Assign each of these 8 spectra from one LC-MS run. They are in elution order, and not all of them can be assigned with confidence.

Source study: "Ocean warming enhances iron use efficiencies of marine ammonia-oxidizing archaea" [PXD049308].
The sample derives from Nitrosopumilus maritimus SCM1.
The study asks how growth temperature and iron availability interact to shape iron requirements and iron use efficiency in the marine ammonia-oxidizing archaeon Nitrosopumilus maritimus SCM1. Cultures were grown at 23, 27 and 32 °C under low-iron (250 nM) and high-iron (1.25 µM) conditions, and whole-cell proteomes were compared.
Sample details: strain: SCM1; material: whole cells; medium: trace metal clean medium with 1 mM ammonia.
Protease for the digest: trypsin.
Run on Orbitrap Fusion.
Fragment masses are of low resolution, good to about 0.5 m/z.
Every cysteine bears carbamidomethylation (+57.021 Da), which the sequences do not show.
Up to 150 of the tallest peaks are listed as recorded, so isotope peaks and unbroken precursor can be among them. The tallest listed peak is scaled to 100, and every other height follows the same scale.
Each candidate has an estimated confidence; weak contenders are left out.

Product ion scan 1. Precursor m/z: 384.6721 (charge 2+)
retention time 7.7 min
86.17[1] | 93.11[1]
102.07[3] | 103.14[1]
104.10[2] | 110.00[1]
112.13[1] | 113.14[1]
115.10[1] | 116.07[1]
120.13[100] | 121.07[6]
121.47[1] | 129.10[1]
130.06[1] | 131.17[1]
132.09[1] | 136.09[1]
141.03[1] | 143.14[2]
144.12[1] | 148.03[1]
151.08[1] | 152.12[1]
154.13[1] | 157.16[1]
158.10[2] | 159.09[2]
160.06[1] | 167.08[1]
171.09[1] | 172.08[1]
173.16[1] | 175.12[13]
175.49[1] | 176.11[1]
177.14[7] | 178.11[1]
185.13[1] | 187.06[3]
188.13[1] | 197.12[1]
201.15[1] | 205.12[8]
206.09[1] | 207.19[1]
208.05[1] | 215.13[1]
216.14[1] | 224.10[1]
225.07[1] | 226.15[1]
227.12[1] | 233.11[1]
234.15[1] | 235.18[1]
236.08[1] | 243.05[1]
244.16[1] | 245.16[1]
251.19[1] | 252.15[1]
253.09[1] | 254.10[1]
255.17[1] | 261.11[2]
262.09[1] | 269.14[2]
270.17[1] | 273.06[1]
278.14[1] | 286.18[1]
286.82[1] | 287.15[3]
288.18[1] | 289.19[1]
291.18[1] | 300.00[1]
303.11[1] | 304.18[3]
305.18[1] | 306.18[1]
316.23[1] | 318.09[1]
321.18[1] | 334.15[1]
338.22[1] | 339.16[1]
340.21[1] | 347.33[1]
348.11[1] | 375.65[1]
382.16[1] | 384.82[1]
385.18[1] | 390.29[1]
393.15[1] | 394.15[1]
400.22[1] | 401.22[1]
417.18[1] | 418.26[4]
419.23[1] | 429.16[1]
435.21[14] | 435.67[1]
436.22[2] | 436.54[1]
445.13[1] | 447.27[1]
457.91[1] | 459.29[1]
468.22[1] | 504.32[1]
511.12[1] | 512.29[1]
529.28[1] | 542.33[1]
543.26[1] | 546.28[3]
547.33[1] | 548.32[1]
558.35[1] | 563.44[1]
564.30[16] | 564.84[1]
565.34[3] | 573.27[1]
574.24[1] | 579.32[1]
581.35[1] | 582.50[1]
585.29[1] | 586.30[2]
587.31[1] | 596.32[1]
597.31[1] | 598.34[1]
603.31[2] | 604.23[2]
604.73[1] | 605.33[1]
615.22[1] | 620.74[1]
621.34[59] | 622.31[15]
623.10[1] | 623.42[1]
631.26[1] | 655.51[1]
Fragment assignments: none made
Sequence: not identified

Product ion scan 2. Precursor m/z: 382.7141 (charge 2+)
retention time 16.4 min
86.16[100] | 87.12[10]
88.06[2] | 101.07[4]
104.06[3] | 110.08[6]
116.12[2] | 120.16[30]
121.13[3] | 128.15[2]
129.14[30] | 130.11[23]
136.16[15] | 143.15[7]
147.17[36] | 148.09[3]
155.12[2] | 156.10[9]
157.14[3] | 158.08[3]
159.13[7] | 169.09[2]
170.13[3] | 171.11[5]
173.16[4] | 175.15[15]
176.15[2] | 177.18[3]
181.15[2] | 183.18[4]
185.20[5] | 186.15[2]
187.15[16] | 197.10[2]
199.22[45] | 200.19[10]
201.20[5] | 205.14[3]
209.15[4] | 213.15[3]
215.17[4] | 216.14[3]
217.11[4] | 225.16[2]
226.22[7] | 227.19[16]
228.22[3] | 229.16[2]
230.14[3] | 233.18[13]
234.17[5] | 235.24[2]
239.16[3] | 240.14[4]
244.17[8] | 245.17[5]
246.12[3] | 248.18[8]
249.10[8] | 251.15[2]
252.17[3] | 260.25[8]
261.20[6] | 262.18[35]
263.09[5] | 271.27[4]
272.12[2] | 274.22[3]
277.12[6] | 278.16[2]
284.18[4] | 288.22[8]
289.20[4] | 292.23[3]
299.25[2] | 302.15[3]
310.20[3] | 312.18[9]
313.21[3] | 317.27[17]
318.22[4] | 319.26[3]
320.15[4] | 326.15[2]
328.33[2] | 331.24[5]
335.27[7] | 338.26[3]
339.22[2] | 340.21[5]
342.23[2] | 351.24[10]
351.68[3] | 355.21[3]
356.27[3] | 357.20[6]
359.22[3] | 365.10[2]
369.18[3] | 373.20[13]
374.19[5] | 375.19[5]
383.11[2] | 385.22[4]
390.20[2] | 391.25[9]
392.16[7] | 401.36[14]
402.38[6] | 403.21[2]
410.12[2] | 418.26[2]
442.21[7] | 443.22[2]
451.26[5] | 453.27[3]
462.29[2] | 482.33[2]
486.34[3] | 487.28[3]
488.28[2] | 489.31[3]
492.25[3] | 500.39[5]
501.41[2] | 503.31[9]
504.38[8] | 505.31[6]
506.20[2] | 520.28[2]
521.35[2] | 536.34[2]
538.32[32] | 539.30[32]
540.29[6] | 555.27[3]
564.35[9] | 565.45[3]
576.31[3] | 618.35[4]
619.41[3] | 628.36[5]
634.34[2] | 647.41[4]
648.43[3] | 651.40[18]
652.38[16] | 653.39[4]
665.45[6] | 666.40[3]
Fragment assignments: none made
Sequence: not identified

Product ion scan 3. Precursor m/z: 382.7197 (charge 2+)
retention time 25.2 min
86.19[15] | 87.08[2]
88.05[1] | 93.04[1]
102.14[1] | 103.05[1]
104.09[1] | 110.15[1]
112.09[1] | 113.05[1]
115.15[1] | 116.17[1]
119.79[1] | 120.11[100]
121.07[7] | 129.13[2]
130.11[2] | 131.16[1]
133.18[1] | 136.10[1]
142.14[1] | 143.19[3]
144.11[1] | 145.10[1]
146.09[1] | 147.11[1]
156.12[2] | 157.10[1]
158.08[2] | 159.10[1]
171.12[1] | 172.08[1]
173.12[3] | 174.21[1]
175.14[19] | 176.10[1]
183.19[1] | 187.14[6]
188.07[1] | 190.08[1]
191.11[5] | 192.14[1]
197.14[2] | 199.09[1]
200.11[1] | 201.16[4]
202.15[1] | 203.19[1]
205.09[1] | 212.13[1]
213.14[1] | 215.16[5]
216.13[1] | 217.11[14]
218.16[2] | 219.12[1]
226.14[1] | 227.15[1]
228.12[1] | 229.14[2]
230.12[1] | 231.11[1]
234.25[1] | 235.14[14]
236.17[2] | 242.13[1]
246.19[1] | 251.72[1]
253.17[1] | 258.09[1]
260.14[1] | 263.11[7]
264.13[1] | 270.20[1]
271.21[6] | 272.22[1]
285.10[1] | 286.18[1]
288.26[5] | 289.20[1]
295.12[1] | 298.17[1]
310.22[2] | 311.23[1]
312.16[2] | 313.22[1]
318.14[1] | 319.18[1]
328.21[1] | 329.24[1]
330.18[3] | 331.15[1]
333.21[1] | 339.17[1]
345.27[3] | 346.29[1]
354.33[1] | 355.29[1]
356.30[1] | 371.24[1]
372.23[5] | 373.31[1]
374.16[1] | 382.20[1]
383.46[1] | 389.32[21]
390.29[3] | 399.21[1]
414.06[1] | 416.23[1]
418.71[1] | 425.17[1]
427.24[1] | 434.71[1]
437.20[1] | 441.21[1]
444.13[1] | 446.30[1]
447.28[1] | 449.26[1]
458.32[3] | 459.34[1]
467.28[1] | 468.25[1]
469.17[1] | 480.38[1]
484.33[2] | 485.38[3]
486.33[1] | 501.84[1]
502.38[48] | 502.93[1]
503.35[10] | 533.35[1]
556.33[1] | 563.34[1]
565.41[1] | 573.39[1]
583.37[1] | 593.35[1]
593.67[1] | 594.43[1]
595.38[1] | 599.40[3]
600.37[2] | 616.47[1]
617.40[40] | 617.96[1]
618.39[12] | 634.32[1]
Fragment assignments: 86.19 -> imm L/I, 120.11 -> imm F, 129.13 -> y1-H2O, 143.19 -> a2, 201.16 -> y2-NH3, 372.23 -> y4-H2O, 373.31 -> y4-H2O isotope
Sequence: GIGFATAK, probability 55%; or something else, probability 45%

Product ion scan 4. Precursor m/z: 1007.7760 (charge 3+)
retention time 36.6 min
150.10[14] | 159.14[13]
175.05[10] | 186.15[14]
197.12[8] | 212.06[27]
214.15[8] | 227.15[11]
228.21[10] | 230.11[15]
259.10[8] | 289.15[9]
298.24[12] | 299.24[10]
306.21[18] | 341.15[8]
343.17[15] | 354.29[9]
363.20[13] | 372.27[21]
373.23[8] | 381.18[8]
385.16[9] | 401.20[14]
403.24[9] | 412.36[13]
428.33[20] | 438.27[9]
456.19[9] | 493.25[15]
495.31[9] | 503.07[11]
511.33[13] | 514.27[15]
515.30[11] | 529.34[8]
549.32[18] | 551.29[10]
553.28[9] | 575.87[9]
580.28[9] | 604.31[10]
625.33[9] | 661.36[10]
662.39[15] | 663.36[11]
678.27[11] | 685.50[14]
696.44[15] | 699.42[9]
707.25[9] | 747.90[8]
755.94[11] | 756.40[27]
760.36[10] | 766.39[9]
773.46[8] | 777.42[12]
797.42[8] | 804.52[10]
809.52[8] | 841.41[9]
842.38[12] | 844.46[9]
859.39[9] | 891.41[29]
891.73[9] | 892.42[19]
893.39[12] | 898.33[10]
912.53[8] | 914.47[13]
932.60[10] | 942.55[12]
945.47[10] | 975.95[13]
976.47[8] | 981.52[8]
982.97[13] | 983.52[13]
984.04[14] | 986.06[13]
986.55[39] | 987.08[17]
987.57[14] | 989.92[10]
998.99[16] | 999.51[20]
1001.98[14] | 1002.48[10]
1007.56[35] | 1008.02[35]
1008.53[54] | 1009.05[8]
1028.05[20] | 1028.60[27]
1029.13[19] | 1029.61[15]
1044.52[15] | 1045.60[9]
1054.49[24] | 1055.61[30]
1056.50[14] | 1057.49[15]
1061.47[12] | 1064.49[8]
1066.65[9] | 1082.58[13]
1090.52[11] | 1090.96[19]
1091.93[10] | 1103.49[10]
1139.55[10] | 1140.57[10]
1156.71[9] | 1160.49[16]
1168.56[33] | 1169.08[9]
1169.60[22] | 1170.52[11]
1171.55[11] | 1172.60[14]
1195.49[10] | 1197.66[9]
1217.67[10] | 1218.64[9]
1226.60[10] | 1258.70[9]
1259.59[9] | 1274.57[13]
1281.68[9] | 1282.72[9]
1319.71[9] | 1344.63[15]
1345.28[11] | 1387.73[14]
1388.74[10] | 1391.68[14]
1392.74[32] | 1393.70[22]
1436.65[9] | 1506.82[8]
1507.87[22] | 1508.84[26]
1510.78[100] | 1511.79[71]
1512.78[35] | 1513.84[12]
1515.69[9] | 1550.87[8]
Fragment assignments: none made
Sequence: none found

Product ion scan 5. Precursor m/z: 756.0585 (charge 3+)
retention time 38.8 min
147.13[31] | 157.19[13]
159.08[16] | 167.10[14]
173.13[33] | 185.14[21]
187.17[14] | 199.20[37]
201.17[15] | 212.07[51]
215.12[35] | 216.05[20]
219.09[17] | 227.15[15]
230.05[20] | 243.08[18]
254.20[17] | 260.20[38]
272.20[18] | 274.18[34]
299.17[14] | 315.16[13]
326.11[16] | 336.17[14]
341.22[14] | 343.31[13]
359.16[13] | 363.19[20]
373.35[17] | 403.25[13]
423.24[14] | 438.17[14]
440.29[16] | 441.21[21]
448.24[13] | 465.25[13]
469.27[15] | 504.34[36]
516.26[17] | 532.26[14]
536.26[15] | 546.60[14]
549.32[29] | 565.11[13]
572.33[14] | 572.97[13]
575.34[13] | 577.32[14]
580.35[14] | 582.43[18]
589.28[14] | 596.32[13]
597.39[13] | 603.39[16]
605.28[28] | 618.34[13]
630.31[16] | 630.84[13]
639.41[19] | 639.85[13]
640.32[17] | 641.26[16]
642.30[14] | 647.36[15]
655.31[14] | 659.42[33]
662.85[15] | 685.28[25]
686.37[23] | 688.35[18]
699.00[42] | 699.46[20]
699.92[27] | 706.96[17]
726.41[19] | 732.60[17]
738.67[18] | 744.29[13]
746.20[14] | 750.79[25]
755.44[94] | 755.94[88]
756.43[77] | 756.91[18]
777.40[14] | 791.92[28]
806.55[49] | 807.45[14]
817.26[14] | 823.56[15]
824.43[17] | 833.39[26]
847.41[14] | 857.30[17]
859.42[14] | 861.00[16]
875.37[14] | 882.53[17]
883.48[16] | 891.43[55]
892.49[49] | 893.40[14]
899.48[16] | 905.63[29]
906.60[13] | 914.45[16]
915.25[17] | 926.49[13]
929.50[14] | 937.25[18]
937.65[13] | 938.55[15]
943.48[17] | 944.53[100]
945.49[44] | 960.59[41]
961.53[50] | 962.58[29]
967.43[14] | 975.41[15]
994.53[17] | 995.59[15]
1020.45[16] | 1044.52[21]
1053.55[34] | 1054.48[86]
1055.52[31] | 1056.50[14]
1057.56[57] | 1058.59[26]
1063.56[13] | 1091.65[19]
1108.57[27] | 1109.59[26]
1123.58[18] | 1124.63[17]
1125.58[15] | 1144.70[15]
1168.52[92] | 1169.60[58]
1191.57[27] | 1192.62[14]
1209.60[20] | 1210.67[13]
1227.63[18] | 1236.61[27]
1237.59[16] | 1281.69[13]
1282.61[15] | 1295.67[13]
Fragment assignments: none made
Sequence: unknown

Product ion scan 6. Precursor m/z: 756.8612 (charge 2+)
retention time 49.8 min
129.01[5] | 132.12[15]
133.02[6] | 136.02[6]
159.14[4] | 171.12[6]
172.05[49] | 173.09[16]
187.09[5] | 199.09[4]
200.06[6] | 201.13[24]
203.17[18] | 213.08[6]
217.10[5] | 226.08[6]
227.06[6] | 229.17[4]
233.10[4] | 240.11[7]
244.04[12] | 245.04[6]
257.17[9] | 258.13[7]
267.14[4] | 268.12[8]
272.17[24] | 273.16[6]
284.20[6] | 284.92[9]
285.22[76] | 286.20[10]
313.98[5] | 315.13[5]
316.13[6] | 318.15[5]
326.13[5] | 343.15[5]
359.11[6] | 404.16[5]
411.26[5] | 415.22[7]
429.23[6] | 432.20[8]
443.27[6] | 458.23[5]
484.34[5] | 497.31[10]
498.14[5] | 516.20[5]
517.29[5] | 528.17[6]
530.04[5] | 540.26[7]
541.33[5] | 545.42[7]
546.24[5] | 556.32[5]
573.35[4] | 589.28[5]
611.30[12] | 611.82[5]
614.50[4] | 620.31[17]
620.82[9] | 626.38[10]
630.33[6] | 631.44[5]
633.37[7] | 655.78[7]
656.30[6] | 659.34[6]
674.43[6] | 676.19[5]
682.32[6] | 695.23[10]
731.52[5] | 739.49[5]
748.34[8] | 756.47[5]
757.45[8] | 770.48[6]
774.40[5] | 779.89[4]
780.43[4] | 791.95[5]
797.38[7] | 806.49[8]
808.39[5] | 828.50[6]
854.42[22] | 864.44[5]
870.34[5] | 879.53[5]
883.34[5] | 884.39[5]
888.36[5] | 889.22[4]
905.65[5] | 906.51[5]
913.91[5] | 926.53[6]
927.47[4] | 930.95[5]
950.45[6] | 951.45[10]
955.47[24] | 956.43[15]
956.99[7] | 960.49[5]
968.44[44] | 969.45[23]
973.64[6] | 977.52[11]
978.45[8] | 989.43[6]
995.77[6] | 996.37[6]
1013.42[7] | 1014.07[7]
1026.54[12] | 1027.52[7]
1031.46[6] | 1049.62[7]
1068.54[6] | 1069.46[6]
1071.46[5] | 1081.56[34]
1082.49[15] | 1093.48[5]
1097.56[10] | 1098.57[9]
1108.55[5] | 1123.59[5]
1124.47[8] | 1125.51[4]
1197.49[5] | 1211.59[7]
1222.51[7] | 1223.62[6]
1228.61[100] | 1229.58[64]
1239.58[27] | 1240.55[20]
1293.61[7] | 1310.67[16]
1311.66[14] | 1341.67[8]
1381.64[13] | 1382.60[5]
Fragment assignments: none made
Sequence: unassigned

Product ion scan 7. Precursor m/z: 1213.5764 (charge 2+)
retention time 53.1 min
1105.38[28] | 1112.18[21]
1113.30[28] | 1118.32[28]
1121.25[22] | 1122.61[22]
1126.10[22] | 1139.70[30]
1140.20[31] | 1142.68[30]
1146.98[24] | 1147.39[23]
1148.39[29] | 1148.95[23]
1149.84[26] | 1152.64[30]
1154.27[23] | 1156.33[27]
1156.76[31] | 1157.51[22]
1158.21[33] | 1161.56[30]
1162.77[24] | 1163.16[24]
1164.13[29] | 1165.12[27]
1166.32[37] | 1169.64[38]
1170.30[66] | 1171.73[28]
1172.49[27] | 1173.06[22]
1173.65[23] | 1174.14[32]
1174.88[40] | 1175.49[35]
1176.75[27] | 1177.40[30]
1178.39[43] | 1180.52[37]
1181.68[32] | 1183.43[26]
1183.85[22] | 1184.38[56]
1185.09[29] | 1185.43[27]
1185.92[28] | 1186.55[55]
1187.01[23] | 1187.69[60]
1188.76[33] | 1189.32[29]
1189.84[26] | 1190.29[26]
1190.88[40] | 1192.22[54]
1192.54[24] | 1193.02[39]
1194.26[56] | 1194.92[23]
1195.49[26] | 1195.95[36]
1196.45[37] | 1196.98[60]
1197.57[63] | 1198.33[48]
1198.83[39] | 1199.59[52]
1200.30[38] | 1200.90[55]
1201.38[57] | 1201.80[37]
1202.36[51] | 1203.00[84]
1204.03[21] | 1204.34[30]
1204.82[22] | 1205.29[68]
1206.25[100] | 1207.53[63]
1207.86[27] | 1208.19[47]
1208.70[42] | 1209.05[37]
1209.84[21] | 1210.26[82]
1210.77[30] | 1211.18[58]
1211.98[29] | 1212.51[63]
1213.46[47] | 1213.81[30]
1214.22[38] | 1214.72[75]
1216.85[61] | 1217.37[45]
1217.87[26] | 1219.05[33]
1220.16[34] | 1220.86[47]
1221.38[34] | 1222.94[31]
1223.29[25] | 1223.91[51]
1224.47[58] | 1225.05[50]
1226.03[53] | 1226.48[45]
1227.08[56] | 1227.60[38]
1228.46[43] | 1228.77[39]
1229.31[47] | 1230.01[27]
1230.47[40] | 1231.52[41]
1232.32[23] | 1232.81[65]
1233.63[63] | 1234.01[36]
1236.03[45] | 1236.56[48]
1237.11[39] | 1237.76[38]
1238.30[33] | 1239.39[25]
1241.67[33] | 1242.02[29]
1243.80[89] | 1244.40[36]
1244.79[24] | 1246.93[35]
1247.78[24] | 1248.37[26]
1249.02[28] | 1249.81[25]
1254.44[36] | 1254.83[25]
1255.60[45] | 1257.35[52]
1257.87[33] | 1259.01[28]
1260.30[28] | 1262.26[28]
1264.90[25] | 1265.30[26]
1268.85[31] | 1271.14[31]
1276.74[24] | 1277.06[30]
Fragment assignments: none made
Sequence: none found

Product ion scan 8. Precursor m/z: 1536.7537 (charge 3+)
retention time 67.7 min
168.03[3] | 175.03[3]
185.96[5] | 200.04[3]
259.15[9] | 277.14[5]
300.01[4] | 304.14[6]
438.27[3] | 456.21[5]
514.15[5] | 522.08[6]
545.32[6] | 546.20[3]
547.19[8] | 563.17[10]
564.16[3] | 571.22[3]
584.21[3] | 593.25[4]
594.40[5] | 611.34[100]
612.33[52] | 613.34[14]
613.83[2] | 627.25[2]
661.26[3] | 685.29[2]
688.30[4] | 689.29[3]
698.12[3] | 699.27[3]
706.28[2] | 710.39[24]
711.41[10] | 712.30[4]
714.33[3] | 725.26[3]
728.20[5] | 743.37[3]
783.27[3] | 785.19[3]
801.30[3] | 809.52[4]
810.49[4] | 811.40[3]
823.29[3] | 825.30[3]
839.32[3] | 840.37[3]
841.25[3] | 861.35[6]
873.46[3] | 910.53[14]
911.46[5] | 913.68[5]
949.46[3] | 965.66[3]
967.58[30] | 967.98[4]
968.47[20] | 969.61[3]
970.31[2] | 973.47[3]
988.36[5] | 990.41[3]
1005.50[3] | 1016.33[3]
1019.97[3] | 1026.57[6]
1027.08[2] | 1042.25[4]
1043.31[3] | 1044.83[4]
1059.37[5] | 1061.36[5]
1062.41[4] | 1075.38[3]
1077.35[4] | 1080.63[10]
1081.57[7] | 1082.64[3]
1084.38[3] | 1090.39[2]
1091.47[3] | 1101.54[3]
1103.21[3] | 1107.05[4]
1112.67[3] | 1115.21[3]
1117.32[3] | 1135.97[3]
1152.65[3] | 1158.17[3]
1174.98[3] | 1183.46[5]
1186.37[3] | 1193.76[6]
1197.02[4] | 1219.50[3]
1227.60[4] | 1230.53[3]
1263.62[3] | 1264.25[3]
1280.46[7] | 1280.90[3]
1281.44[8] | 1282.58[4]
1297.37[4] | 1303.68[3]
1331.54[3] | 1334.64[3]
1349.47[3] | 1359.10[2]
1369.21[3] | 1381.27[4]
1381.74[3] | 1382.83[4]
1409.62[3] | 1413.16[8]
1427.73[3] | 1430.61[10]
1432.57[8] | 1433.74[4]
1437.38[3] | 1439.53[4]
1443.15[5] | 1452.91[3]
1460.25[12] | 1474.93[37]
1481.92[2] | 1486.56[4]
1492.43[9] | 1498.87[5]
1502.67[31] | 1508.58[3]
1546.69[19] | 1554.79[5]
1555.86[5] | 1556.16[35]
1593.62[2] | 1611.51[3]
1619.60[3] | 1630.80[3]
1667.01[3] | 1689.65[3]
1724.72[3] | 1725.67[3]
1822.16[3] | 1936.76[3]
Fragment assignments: none made
Sequence: not identified